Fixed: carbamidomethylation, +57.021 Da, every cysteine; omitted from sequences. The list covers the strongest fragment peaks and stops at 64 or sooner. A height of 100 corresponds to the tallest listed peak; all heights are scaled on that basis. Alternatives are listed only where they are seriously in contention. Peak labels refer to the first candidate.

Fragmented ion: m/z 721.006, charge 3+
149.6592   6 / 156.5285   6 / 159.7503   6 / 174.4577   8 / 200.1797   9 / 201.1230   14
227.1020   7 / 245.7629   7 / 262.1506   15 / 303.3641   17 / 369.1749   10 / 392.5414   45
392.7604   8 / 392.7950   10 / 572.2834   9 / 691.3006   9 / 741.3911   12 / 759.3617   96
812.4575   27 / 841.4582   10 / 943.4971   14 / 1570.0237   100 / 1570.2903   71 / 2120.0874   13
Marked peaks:
y(2) +SR	262.1506
y(7)	759.3617
y(9) +AL	943.4971
b(4)-H2O	369.1749
a(2)	201.1230
Peptide matches:
#1 DLASVSESEWNALPEVGDSR | 60%
Neutral mass: 2159.996 Da

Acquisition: The origin of the sample is Schistosoma mansoni. Digestion of the proteins employed trypsin. Instrument used: Q Exactive HF.